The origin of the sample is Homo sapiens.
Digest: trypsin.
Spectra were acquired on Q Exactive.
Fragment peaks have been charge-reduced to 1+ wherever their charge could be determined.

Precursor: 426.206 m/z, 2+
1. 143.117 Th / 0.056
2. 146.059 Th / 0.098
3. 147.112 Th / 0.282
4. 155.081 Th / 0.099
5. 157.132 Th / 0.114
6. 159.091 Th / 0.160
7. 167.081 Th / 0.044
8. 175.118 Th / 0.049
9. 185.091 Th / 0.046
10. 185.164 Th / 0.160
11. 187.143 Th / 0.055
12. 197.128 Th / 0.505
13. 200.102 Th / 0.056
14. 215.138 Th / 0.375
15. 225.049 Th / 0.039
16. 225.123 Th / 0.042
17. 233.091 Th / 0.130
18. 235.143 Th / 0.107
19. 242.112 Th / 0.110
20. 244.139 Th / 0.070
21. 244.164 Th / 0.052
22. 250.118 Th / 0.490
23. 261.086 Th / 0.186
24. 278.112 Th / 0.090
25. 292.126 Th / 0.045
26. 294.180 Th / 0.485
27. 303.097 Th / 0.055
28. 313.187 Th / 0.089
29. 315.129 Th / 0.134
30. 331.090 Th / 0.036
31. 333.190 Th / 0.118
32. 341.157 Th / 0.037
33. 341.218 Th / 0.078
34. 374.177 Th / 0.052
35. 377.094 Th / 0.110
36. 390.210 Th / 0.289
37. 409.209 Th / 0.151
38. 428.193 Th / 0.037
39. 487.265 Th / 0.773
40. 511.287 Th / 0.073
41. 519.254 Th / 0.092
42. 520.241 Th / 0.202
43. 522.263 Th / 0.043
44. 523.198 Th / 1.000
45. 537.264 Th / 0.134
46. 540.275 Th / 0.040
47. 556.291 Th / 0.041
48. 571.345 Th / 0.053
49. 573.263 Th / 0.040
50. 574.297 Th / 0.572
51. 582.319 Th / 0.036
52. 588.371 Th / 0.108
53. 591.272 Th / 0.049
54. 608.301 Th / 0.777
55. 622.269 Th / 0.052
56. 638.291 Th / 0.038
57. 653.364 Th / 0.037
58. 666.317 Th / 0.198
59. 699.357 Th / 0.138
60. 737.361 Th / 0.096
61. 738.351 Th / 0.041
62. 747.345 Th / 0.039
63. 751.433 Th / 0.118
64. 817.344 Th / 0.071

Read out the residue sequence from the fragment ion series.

The 2+ precursor at m/z 426.206 corresponds to a neutral mass of 850.397 Da.

y ladder, starting at 19.018 for water plus a proton, read from the C-terminus:
y1 147.112: +128.094 = K
y2 333.190: +186.078 = W
y3 390.210: +57.020 = G
y4 487.265: +97.055 = P
y5 574.297: +87.032 = S
y6 737.361: +163.064 = Y
The gap from the last y ion to the whole peptide (MH+) is 114.04, which corresponds to N

Assigned peptide NYSPGWK, theoretical mass 850.397 Da.

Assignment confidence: secure, 99%
Assignments:
m/z 147.112: y1
m/z 333.190: y2
m/z 390.210: y3
m/z 487.265: y4
m/z 244.139: y4++
m/z 574.297: y5
m/z 737.361: y6
m/z 278.112: b2
m/z 556.291: y5-H2O
m/z 261.086: b2-NH3
m/z 250.118: a2
m/z 242.112: int. SPG
m/z 341.157: int. PGW
m/z 428.193: int. SPGW
m/z 159.091: immonium W